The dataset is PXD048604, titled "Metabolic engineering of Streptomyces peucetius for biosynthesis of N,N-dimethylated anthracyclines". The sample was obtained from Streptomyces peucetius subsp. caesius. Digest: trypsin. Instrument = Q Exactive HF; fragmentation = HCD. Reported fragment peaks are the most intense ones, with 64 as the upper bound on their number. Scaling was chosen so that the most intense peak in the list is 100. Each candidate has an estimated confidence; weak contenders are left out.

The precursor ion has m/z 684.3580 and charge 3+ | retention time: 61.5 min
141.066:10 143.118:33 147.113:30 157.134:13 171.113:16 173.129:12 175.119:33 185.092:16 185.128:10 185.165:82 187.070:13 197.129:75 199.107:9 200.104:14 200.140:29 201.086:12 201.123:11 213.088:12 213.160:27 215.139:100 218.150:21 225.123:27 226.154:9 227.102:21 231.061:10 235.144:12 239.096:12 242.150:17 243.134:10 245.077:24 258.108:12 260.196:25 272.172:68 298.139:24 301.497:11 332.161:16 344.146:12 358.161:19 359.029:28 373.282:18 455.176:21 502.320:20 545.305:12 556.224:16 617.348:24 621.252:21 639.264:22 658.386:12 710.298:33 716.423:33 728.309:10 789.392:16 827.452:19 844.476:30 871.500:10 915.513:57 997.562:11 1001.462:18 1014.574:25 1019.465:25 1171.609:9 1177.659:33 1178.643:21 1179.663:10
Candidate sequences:
1. ELDDTTAKYVAQVDELLK | very strong
Mods: none; Theoretical neutral mass: 2050.0470 Da; Bond coverage: 12 of 17; Protein match: Ribosome-recycling factor (frr, A0ABY6IET0); Residues: 159-176; Species: Streptomyces peucetius; Observed mass: 2050.052 Da; Residues the ladder does not order: E1-L2, D4-K8
Fragment annotation:
a2	215.139
y8	915.513
y6	716.423
y10	1177.659
y1	147.113
y7	844.476
b2-H2O	225.123
y2	260.196
y9	1014.574
b9-H2O	1019.465
y5	617.348
b4-H2O	455.176
y4	502.320
b3	358.161
y7-NH3	827.452
y3	373.282
b5-H2O	556.224
int LDD	344.146
y9-NH3	997.562
b2	243.134
b7-H2O	728.309